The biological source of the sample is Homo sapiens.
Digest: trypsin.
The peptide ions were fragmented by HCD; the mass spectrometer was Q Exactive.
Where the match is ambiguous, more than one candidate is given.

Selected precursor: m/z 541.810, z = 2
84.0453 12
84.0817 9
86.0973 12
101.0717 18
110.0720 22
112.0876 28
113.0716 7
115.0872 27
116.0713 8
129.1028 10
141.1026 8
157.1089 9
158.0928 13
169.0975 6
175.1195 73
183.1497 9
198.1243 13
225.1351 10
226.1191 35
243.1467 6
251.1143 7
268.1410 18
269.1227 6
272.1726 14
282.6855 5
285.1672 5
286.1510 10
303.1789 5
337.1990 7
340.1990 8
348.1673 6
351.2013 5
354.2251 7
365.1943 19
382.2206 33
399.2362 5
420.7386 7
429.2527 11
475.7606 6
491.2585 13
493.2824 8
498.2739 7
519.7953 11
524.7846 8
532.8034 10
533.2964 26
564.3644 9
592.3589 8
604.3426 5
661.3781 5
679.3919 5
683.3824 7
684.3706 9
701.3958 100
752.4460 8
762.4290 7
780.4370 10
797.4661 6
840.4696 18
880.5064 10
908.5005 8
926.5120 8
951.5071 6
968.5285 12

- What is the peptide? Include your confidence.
  PQRPISTQR
Probability: 99%

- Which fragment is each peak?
  175.1195 = y(1); 303.1789 = y(2); 491.2585 = y(4); 604.3426 = y(5); 701.3958 = y(6); 351.2013 = y(6)^2; 429.2527 = y(7)^2; 493.2824 = y(8)^2; 226.1191 = b(2); 382.2206 = b(3); 592.3589 = b(5); 679.3919 = b(6); 340.1990 = b(6)^2; 780.4370 = b(7); 908.5005 = b(8); 157.1089 = y(1)-H2O; 158.0928 = y(1)-NH3; 285.1672 = y(2)-H2O; 286.1510 = y(2)-NH3; 683.3824 = y(6)-H2O; 684.3706 = y(6)-NH3; 840.4696 = y(7)-NH3; 420.7386 = y(7)-NH3^2; 968.5285 = y(8)-NH3; 365.1943 = b(3)-NH3; 661.3781 = b(6)-H2O; 762.4290 = b(7)-H2O; 198.1243 = a(2); 354.2251 = a(3); 564.3644 = a(5); 752.4460 = a(7); 880.5064 = a(8); 532.8034 = precursor-H2O^2; 533.2964 = precursor-NH3^2; 84.0453 = imm Q-NH3; 86.0973 = imm L/I; 101.0717 = imm Q; 112.0876 = imm R-NH3

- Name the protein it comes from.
  Microtubule-associated protein RP/EB family member 1 (MAPRE1, Q15691), residues 160 to 168.

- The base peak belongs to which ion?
  At m/z 701.3958: y(6), corresponding to the last 6 residues (PISTQR), charge 1+.

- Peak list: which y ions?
  y1, y2, y4, y5, y6, y7 and y8.